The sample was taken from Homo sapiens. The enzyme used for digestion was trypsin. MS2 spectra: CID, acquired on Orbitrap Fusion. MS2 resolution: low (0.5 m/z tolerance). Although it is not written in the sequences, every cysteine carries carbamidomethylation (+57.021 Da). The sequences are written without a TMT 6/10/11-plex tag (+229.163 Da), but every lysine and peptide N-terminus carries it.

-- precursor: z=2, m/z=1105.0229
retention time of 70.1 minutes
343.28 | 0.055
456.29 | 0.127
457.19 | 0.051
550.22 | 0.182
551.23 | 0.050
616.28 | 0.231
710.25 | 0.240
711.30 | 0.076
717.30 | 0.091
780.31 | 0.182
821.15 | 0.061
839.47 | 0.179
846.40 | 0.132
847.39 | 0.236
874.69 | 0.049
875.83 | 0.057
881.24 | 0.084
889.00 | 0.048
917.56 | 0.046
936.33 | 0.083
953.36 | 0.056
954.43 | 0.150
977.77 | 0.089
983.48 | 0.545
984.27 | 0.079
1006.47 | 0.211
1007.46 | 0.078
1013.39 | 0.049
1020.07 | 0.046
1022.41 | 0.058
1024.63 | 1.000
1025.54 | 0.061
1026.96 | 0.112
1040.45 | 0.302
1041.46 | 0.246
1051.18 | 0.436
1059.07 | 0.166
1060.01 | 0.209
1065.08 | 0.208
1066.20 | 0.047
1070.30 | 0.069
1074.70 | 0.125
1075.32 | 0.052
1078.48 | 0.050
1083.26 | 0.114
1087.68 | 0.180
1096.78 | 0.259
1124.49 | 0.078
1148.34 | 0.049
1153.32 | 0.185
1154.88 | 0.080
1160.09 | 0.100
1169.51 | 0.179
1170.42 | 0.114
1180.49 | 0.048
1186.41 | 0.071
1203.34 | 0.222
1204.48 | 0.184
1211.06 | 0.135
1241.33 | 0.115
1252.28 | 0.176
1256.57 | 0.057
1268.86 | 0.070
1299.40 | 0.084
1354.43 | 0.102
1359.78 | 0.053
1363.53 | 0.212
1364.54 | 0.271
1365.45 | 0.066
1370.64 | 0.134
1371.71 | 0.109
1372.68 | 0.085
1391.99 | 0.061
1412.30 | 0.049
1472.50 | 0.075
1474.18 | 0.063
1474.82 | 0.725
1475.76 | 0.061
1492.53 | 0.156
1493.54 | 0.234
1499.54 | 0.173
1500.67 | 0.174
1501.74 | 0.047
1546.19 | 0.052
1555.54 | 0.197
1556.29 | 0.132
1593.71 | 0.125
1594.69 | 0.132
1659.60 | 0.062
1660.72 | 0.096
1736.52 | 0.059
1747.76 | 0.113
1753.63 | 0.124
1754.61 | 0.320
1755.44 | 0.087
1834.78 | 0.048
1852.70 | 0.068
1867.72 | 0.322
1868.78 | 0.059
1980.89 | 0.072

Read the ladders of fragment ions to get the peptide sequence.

The neutral mass of the precursor (m/z 1105.0229, 2+) is 2208.031 Da.

We read the y series from the C-terminus, starting from water plus a proton (19.018):
y? 550.22: +531.20 = unidentified residues
y? 710.25: +160.03 = C(+57.02)
y? 839.47: +129.22 = E
y? 953.36: +113.89 = N
y? 1040.45: +87.09 = S
y? 1203.34: +162.89 = Y
y? 1363.53: +160.19 = C(+57.02)
y? 1492.53: +129.00 = E
y? 1593.71: +101.18 = T
y? 1753.63: +159.92 = C(+57.02)
Going from the last y ion to the whole peptide (MH+): 455.41 = maybe E + P, or L/I + L/I, after taking off the terminal +229.16; order not shown

b series, N-terminal residue first, counted from a proton (1.007):
b1 343.28: +342.27 = L/I with the terminal +229.16
b2 456.29: +113.01 = L/I
b3 616.28: +159.99 = C(+57.02)
b4 717.30: +101.02 = T
b5 846.40: +129.10 = E
b6 1006.47: +160.07 = C(+57.02)
b7 1169.51: +163.04 = Y
b8 1256.57: +87.06 = S
b9 1370.64: +114.07 = N
b10 1499.54: +128.90 = E
b11 1659.60: +160.06 = C(+57.02)
From: last b ion; to: whole peptide (MH+ - H2O); difference: 531.43 = unidentified residues

The steps fix LLCTECYSNEC{531.20}, where a mass stands for residues that they leave open. I and L are not distinguished.

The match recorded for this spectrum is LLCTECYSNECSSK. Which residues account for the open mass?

Gap 531.20 -> SSK[+229.1629] (531.322)
Calculated mass 2208.027 Da; observed 2208.031 Da.

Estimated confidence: 99%
Identified fragments: 343.28 (b1); 456.29 (b2); 457.19 (b2 13C); 550.22 (y3); 551.23 (y3 13C); 616.28 (b3); 710.25 (y4); 711.30 (y4 13C); 717.30 (b4); 839.47 (y5); 846.40 (b5); 936.33 (y6-NH3); 953.36 (y6); 1006.47 (b6); 1007.46 (b6 13C); 1022.41 (y7-H2O); 1040.45 (y7); 1041.46 (y7 13C); 1169.51 (b7); 1170.42 (b7 13C); 1186.41 (y8-NH3); 1203.34 (y8); 1204.48 (y8 13C); 1256.57 (b8); 1363.53 (y9); 1370.64 (b9); 1371.71 (b9 13C); 1492.53 (y10); 1499.54 (b10); 1500.67 (b10 13C); 1593.71 (y11); 1594.69 (y11 13C); 1659.60 (b11); 1736.52 (y12-NH3); 1753.63 (y12)